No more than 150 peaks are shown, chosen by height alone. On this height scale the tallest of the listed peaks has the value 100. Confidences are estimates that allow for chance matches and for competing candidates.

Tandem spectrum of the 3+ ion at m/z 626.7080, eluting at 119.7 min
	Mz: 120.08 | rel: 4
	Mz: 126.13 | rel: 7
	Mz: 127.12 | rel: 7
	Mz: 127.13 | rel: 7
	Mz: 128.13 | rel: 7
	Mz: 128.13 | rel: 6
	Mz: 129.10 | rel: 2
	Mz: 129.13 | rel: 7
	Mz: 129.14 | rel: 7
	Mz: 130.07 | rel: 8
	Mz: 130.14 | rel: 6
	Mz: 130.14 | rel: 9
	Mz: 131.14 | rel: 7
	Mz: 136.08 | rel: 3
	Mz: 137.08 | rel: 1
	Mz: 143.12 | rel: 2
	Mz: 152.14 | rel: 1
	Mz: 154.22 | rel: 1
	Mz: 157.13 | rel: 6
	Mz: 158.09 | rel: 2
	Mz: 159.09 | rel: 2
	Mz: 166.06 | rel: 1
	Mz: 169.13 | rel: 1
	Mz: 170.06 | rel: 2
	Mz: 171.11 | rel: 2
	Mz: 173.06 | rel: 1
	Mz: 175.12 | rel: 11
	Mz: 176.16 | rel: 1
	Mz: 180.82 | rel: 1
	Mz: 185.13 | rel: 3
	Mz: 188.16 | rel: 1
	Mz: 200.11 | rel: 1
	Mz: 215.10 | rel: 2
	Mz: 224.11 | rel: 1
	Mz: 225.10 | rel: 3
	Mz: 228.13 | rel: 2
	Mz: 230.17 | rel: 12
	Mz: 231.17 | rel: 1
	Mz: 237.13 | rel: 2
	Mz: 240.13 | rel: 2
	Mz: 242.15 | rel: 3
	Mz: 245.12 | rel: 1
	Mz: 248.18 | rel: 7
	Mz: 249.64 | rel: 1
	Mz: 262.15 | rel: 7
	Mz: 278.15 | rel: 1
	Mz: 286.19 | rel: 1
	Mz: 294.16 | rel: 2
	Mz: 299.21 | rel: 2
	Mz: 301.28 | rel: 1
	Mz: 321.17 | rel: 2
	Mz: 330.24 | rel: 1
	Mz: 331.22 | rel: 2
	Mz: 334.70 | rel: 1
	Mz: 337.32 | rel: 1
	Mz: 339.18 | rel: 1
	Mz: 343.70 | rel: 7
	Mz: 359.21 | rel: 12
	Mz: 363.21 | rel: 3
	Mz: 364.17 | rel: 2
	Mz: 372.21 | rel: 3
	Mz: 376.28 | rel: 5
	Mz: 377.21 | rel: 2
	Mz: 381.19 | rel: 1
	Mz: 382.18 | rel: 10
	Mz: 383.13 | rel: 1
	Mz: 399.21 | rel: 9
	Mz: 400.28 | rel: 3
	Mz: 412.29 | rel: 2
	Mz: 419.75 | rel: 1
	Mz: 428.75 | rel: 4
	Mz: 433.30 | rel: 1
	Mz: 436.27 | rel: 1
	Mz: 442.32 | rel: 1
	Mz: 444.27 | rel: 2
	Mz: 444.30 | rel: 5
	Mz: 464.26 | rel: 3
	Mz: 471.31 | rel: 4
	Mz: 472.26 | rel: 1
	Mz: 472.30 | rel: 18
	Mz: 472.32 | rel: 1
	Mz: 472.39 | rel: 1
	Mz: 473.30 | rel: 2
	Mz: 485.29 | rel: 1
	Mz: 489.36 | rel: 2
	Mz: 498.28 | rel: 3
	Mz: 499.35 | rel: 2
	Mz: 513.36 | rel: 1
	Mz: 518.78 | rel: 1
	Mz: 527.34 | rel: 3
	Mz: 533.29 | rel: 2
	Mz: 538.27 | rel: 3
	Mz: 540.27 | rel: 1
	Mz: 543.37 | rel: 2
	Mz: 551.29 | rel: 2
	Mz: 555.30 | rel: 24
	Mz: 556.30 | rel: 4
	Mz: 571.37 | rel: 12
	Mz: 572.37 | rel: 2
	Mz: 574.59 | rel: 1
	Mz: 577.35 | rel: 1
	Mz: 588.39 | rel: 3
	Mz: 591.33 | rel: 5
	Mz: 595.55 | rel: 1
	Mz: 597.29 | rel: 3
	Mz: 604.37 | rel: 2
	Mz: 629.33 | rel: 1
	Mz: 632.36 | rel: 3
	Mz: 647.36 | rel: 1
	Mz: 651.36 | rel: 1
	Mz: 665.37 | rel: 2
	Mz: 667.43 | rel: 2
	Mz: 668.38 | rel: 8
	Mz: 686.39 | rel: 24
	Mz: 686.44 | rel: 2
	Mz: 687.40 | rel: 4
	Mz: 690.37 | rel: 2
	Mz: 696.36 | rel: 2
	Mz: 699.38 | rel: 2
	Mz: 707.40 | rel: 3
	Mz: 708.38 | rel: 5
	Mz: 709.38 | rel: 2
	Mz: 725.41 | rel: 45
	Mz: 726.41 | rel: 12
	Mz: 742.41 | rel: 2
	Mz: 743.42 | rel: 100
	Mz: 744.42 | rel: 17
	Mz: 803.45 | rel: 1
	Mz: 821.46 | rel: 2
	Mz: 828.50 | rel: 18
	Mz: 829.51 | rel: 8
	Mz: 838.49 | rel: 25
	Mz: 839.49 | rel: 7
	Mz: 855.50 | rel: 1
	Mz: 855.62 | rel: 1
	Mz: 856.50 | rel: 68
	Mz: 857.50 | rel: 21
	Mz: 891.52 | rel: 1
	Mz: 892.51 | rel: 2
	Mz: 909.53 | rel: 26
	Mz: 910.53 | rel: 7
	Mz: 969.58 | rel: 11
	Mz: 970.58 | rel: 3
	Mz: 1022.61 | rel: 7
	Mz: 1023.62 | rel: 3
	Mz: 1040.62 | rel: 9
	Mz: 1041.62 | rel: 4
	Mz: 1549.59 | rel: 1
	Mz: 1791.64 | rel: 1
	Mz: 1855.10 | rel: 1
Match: (+229.16)-ELVDGILALGLGVHSR
ID confidence: 0.99
Alternative assignments: none
Modifications: a TMT 6/10/11-plex tag on the N-terminus
Calculated monoisotopic mass: 1877.0937 Da
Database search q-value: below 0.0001
Protein's organism: Mus musculus
Precursor neutral mass: 1877.102 Da
Explained peaks: 126.13: reporter ion, 127.12: reporter ion, 127.13: reporter ion, 128.13: reporter ion, 128.13: reporter ion, 129.13: reporter ion, 129.14: reporter ion, 130.14: reporter ion, 130.14: reporter ion, 131.14: reporter ion, 143.12: internal GI-CO, 157.13: internal LA-CO, 158.09: y1-NH3, 171.11: internal GI, 173.06: internal DG, 175.12: y1, 185.13: internal LA, 200.11: y3 2+, 215.10: internal VD, 225.10: internal HS, 228.13: internal GLG, 230.17: whole tag, 231.17: whole tag isotope, 237.13: internal VH, 242.15: internal ALG, 245.12: y2-NH3, 249.64: y4 2+, 262.15: y2, 278.15: y5 2+, 294.16: internal GVH, 331.22: a1, 334.70: y6 2+, 359.21: b1, 363.21: y7 2+, 381.19: internal GVHS, 382.18: y3-NH3, 399.21: y3, 419.75: y8 2+, 444.30: a2, 472.30: b2, 473.30: b2 isotope, 498.28: y4, 538.27: y5-NH3, 543.37: a3, 555.30: y5, 556.30: y5 isotope, 571.37: b3, 572.37: b3 isotope, 651.36: y6-NH3, 668.38: y6, 686.39: b4, 687.40: b4 isotope, 707.40: y7-H2O, 708.38: y7-NH3, 709.38: y7-NH3 isotope, 725.41: y7, 726.41: y7 isotope, 743.42: b5, 744.42: b5 isotope, 821.46: y8-NH3, 828.50: a6, 829.51: a6 isotope, 838.49: y8, 839.49: y8 isotope, 856.50: b6, 857.50: b6 isotope, 891.52: y9-H2O, 892.51: y9-NH3, 909.53: y9, 910.53: y9 isotope, 969.58: b7, 970.58: b7 isotope, 1022.61: y10, 1023.62: y10 isotope, 1040.62: b8, 1041.62: b8 isotope

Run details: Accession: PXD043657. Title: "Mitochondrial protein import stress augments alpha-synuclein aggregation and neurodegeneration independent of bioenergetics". In terms of species, the sample is from Mus musculus. Sample conditions: material: spinal cord, Triton X-100 insoluble fraction; extract: 0.5% Triton X-100 insoluble fraction. Digest: trypsin. These spectra were measured on Orbitrap Fusion Lumos.